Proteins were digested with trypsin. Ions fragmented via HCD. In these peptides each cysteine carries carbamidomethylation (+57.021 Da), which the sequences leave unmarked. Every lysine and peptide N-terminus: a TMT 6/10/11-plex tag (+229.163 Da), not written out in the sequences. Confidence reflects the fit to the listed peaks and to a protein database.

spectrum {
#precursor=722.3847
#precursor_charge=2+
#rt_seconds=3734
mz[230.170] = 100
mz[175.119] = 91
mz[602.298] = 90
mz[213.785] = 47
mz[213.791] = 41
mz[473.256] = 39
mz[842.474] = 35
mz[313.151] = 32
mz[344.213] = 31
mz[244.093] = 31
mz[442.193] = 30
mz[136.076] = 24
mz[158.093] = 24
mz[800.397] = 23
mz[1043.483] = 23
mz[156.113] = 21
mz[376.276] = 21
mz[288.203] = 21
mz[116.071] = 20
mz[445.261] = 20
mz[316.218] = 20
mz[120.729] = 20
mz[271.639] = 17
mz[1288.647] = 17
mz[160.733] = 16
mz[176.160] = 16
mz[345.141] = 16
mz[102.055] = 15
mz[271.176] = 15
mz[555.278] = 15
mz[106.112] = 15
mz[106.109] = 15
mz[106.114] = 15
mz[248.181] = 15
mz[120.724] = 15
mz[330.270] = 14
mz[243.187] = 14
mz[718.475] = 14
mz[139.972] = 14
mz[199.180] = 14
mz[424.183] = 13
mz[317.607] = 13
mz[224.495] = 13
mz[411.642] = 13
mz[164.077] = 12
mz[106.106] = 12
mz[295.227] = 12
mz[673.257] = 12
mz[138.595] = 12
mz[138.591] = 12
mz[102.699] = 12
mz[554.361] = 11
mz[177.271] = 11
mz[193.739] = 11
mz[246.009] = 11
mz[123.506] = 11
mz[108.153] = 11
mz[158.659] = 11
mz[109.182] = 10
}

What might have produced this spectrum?
NEEPTNEIIR
Estimated confidence: 99%

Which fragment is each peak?
whole tag 230.170
y1 175.119
b3 602.298
b2 473.256
y7 842.474
PTN internal 313.151
b1 344.213
EPTN internal 442.193
y1-NH3 158.093
b5 800.397
b7 1043.483
y2 288.203
a2 445.261
a1 316.218
TNE internal 345.141
E immonium 102.055
y2-NH3 271.176
PTNEI internal 555.278

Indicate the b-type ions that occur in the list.
b1, b2, b3, b5 and b7.